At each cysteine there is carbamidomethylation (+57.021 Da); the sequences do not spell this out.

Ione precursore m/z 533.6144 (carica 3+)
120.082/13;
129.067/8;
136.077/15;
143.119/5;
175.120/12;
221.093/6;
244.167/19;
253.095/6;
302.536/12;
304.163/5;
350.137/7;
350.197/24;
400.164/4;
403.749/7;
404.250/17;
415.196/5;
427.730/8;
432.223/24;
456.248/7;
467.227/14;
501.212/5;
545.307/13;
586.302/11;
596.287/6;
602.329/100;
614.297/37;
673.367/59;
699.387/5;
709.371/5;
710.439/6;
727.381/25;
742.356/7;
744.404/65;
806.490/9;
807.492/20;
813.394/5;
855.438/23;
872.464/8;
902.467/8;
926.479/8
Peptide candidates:
- LTHDFIQAAGLQER	almost certain
Modified residues: none
Explained intensity: 73%
Backbone bonds with an ion: 10 of 13
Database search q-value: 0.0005
Protein match: Putative tetracenomycin polyketide synthesis 8-O-methyltransferase (tcmO, Q1Q4M5)
Position in protein: 201-214
Residues whose order the peaks leave open: L1-D4
Matched peaks: Imm-F (120.082), internal AG (129.067), y1+ (175.120), internal HD (253.095), y2+ (304.163), internal HDF (400.164), y3-NH3+ (415.196), y8-H2O++ (427.730), y3+ (432.223), b4+ (467.227), internal THDF (501.212), y4+ (545.307), a5+ (586.302), b5-H2O+ (596.287), y5+ (602.329), b5+ (614.297), y6+ (673.367), a6+ (699.387), b6-H2O+ (709.371), b6+ (727.381), y7+ (744.404), b7+ (855.438), y8+ (872.464), b8+ (926.479)

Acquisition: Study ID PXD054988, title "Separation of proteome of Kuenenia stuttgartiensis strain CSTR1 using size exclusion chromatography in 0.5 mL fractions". The sample derives from Candidatus Kuenenia stuttgartensis. Experimental condition: run type: fraction series; strain: CSTR1; material: cell extract; extract: size exclusion fraction F17 (0.5 mL); fraction: F17. Proteolysis: trypsin. Fragmentation: HCD; instrument: Orbitrap Fusion.